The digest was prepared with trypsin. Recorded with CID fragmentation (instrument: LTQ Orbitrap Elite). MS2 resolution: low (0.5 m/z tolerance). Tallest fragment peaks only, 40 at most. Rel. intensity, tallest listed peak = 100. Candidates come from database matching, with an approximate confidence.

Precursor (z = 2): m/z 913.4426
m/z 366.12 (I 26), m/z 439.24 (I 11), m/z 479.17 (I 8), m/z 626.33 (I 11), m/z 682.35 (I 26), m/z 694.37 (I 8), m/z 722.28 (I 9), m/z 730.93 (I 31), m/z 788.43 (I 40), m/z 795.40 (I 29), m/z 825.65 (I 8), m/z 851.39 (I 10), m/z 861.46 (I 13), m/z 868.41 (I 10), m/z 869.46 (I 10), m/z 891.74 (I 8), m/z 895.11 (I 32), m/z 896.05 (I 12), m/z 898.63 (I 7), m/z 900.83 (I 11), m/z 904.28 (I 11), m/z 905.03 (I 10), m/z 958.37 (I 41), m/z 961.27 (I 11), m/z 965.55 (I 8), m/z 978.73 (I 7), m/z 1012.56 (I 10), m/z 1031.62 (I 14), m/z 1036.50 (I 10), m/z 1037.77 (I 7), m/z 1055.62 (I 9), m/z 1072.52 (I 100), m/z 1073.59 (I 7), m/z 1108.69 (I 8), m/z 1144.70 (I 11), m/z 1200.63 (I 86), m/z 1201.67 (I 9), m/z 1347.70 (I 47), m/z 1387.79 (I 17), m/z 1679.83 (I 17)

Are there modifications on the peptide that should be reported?
Negative.

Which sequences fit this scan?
{"SYDLFKNYLNEYEK": "99%"}

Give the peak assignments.
- b3, 366.12
- y3, 439.24
- b4, 479.17
- b5, 626.33
- y5, 682.35
- b11++, 694.37
- y11++, 730.93
- y12++, 788.43
- y6, 795.40
- b7-NH3, 851.39
- b7, 868.41
- p-H2O++, 904.28
- y7, 958.37
- b8, 1031.62
- y8, 1072.52
- y8 iso1, 1073.59
- b9, 1144.70
- y9, 1200.63
- y9 iso1, 1201.67
- y10, 1347.70
- b11, 1387.79
- b13, 1679.83

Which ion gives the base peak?
You are looking at y8 at m/z 1072.52, which corresponds to the last 8 residues (NYLNEYEK), charge 1+.

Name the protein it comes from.
Putative P216 surface protein (MHJ_0493, Q4A9J2, Mesomycoplasma hyopneumoniae), residues 1520 to 1533.

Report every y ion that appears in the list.
y3, y5, y6, y7, y8, y9, y10, y11 and y12.